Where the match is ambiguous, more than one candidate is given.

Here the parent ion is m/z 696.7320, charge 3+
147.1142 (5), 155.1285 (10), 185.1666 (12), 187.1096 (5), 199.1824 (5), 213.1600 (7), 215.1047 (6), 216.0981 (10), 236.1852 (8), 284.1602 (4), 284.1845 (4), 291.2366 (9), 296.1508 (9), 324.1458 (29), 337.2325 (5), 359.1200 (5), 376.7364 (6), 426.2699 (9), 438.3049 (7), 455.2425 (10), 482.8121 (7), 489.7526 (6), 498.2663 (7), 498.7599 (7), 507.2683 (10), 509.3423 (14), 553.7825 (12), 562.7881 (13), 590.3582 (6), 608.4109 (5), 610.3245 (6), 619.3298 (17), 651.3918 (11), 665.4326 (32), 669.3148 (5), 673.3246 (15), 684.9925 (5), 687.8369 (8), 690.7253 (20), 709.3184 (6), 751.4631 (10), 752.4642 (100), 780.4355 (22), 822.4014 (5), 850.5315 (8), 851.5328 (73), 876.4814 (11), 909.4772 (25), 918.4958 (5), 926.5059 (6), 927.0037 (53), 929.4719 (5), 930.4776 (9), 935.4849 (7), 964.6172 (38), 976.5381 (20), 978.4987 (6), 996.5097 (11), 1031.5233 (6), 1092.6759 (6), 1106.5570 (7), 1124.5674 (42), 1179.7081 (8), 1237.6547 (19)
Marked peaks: 155.1285 y1 | 185.1666 int(LV-CO) | 187.1096 int(VS) | 213.1600 int(LV) | 216.0981 int(SQ) | 236.1852 b2 | 284.1845 int(FK(+8)) | 291.2366 y2 | 337.2325 b3 | 376.7364 y7²⁺ | 426.2699 y8²⁺ | 438.3049 y3 | 455.2425 b9²⁺ | 482.8121 y9²⁺ | 489.7526 b10-H2O²⁺ | 498.7599 b10²⁺ | 509.3423 y4 | 553.7825 b11-H2O²⁺ | 562.7881 b11²⁺ | 590.3582 y11²⁺ | 608.4109 y5 | 610.3245 b12-H2O²⁺ | 619.3298 b12²⁺ | 651.3918 b7 | 665.4326 y6 | 690.7253 p-H2O³⁺ | 752.4642 y7 | 780.4355 b8 | 851.5328 y8 | 876.4814 y17²⁺ | 909.4772 b9 | 918.4958 y18-NH3²⁺ | 927.0037 y18²⁺ | 964.6172 y9 | 976.5381 y19²⁺ | 978.4987 b10-H2O | 996.5097 b10 | 1092.6759 y10 | 1106.5570 b11-H2O | 1124.5674 b11 | 1179.7081 y11 | 1237.6547 b12
Top hit: K(+8)VTGGSLEESQLVSGVAFK(+8)K(+8) 0.99
Chemical formula: C73[13C]18H154N18[15N]6O30; Calculated monoisotopic mass: 2087.1689 Da; Share of listed intensity explained: 80%; Bond coverage: 16 of 19; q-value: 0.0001; Source protein: T-complex protein 1 subunit eta (CCT7, Q9VHL2); Position in protein: 198-217; Precursor neutral mass: 2087.174 Da; Stretches of unproven order: G4-L7

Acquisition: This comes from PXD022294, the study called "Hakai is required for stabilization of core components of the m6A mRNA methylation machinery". The sample was prepared from Drosophila melanogaster. The sample: strain: S2R+; material: cells; silac mix: Hakai knockdown (heavy) vs lacZ control knockdown (light), forward. Digestion was done with trypsin. The instrument in this experiment was Q Exactive Plus; ions were fragmented by HCD.